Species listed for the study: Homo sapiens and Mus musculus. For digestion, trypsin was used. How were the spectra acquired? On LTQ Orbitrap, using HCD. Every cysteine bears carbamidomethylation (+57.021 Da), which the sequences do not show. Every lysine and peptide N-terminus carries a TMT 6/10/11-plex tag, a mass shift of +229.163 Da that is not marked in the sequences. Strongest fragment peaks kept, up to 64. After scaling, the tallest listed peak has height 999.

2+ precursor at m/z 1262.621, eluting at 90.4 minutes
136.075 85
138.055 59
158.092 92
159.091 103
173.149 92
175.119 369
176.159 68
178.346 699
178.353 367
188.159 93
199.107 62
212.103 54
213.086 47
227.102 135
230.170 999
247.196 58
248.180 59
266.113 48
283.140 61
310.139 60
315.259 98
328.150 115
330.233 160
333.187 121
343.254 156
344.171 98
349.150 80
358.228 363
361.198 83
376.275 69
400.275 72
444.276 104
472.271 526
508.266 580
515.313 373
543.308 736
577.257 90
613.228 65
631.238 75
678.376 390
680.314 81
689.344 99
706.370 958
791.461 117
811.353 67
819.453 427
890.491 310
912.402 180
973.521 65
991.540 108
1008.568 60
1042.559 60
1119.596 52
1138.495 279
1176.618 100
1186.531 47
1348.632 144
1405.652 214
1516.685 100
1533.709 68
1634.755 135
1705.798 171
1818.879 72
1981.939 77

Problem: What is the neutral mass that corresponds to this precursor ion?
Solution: Mass (neutral) 2523.227 Da, computed as (m/z − 1.00728) × 2.

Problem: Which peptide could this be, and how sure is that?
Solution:
#1 QNAYIATQGPLPETMGDFWR 99%

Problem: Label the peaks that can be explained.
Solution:
- 230.170: cleaved tag
- 706.370: b4
- 543.308: b3
- 508.266: y3
- 472.271: b2
- 819.453: b5
- 678.376: a4
- 515.313: a3
- 175.119: y1
- 358.228: b1
- 890.491: b6
- 1138.495: y9
- 1405.652: y12
- 912.402: y7
- 1705.798: y15
- 330.233: a1
- 1348.632: y11
- 1634.755: y14
- 227.102: int(PE)
- 791.461: a5
- 328.150: int(PET)
- 991.540: b7
- 444.276: a2
- 159.091: immonium W
- 1176.618: b9
- 1516.685: y13-NH3
- 689.344: b4-NH3
- 344.171: y2-NH3
- 158.092: y1-NH3
- 136.075: immonium Y
- 361.198: y2
- 680.314: y5
- 349.150: int(NAY)
- 1981.939: y17
- 631.238: int(PETMGD)
- 1818.879: y16
- 1533.709: y13
- 811.353: y6
- 973.521: b7-H2O
- 199.107: int(PE-CO)
- 283.140: int(QGP)
- 310.139: int(PET-H2O)
- 1119.596: b8

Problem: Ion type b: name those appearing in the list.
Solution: b1, b2, b3, b4, b5, b6, b7, b8 and b9.

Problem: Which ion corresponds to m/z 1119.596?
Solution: Ion b8 is the peak at m/z 1119.596: the first 8 residues (QNAYIATQ), charge 1+.

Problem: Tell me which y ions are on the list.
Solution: y1, y2, y3, y5, y6, y7, y9, y11, y12, y13, y14, y15, y16 and y17.